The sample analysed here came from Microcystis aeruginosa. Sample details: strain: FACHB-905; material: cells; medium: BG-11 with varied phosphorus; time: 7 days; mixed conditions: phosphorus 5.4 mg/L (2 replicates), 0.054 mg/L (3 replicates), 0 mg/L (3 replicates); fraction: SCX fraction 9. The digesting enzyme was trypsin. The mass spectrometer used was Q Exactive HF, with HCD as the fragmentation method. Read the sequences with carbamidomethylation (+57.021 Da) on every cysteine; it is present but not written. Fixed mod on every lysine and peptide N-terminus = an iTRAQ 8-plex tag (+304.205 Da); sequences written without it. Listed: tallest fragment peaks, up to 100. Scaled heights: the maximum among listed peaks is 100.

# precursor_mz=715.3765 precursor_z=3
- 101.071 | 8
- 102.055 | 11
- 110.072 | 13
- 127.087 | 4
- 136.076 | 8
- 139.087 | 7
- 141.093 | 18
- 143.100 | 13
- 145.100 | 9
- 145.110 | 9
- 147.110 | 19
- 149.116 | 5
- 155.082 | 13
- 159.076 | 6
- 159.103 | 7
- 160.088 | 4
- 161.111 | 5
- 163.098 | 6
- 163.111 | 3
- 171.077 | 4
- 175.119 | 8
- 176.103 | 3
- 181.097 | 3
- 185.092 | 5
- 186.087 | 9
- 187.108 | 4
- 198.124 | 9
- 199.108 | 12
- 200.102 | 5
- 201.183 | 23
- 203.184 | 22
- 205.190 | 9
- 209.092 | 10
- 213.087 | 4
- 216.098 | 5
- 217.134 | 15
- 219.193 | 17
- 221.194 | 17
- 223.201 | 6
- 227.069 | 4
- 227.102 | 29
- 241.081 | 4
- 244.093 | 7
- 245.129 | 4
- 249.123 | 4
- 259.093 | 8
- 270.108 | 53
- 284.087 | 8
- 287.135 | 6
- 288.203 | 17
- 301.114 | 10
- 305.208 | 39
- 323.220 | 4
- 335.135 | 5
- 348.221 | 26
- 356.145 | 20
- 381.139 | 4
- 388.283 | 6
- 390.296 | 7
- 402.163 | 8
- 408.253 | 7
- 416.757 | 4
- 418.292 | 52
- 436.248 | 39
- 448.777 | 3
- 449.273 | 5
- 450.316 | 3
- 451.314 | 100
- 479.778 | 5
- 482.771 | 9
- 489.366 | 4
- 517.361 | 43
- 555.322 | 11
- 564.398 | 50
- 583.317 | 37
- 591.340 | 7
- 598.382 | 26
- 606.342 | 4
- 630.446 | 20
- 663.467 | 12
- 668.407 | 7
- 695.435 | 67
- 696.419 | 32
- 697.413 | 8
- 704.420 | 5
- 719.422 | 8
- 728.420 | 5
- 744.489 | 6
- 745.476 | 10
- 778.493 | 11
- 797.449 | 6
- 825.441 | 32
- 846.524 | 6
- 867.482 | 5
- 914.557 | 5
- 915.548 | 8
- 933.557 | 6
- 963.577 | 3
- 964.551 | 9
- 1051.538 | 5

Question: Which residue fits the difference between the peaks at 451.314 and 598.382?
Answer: Difference 147.068, in line with phenylalanine (F) (residue mass 147.068).

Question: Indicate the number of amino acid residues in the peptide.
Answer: 13 residues.

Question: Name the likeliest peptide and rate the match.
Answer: MFIEPEEPGDPFK
Assignment confidence: secure, 99%

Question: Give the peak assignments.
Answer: 102.06 imm E, 270.11 int PGD, 305.21 intact tag, 348.22 y3^2+, 356.15 int EPE, 408.25 a1, 436.25 b1, 451.31 y1, 482.77 y6^2+, 555.32 a2, 583.32 b2, 598.38 y2, 668.41 a3, 695.44 y3, 797.45 a4, 825.44 b4, 867.48 y5, 1051.54 b6

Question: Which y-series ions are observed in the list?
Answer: y1, y2, y3, y5 and y6.

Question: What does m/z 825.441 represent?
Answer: The peak at m/z 825.441 comes from b4, that is, the first 4 residues (MFIE), charge 1+.

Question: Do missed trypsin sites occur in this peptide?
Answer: Zero missed sites.

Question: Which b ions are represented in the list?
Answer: b1, b2, b4 and b6.